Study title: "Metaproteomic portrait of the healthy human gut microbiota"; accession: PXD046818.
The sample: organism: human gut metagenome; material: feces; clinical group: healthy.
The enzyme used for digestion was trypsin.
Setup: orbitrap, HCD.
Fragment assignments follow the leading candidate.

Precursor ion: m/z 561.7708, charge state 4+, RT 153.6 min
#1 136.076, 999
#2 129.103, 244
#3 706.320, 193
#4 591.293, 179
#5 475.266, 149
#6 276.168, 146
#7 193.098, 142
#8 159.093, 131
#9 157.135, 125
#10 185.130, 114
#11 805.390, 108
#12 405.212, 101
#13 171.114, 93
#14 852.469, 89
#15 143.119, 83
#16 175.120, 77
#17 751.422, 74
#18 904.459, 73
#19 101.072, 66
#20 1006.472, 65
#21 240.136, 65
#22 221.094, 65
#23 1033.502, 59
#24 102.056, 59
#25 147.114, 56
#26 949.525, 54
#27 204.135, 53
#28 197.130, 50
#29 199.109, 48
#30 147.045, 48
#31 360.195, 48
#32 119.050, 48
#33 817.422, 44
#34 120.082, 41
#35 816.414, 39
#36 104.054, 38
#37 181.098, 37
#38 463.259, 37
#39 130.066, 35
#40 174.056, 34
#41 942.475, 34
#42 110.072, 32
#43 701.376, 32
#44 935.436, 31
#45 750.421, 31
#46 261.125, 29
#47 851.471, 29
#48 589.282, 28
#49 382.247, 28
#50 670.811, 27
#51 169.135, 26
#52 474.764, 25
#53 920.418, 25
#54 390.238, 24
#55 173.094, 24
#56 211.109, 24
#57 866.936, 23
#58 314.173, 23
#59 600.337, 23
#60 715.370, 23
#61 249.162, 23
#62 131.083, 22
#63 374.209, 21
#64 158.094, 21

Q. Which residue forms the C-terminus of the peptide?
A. R (arginine).

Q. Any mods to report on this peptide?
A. None.

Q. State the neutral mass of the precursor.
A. Taking the proton mass 1.00728 off the m/z and then multiplying by 4 gives 2243.054 Da.

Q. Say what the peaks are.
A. 175.120 [y1 +R]; 276.168 [y2 +T]; 405.212 [y3 +E]; 591.293 [y4 +W]; 706.320 [y5 +D]; 805.390 [y6 +V]; 904.459 [y7 +V]; 1033.502 [y8 +E]; 866.936 [y14++]; 221.094 [b2 +YG]; 670.811 [b11++]; 158.094 [y1-NH3]; 193.098 [a2]; 314.173 [internal VVD]; 101.072 [Imm-Q]; 102.056 [Imm-E]; 136.076 [Imm-Y]; 159.093 [Imm-W]

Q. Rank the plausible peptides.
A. YGYQKDQAEKEVVDWETR (99%)

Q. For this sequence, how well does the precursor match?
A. m/z (calc) = 561.7696; error = +2.1 ppm.